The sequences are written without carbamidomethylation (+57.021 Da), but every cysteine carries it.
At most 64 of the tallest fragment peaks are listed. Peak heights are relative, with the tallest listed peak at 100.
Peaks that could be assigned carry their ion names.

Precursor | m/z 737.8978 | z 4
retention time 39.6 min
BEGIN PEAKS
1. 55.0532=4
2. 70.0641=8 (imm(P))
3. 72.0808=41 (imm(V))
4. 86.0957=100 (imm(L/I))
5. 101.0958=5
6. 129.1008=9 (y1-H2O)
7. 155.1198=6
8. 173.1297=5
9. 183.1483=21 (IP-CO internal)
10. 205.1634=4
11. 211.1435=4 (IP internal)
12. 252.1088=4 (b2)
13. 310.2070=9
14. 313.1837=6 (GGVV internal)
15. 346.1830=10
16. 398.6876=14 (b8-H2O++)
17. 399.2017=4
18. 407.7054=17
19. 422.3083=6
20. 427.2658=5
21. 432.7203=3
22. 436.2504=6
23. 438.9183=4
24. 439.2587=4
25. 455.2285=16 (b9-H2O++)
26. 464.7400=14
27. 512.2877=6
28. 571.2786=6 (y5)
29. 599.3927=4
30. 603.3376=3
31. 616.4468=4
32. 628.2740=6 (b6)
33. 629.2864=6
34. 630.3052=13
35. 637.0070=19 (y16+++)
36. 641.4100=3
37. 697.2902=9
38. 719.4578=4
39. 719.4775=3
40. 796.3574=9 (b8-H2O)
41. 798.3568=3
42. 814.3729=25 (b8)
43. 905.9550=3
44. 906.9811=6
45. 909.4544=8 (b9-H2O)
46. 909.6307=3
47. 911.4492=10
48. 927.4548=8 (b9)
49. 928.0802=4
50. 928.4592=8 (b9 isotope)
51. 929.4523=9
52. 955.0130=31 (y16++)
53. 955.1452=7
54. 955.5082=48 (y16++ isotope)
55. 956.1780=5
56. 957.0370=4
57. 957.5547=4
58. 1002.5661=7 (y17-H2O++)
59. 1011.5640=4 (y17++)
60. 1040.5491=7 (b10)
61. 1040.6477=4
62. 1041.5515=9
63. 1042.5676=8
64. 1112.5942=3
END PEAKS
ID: NHYGGVVSLIPIVLDLMKEWIAHSEK 60%; anything else 40%

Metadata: Material from Equus caballus was analysed. The sample: material: spermatozoa; method: reversed-phase UHPLC, positive ESI, Q-TOF, auto MS/MS, label-free. The proteins were cleaved with trypsin. Fragmentation = CID.